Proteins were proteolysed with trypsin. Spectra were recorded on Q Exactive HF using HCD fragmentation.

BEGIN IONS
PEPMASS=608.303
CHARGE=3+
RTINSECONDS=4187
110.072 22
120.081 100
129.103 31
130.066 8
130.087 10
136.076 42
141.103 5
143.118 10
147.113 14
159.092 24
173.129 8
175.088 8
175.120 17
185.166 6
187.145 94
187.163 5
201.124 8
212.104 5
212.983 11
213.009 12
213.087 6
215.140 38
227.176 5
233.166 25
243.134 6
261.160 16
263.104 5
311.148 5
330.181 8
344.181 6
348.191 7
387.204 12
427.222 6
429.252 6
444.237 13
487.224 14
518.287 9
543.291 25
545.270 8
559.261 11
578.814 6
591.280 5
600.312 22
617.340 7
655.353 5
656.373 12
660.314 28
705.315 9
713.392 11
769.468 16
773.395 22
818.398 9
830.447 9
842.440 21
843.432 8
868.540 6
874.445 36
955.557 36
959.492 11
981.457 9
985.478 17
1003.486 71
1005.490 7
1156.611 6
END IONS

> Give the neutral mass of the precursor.
By the relation M = (m/z − 1.00728) × 3, M is 1821.887 Da.

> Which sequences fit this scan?
TRNDLLEYINC(+57.02)HFK (0.99)

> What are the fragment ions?
120.081 Imm-F, 136.076 Imm-Y, 129.103 y1-H2O, 660.314 y10-NH3++, 600.312 b5, 110.072 Imm-H, 842.440 b7, 487.224 b4, 147.113 y1, 713.392 b6, 130.087 y1-NH3, 705.315 y5, 818.398 y6, 981.457 y7, 1005.490 b8, 348.191 b6-H2O++, 591.280 y4

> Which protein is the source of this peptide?
Mitochondrial-processing peptidase subunit beta (uqcrc1, Q6PBH6), residues 206 to 219.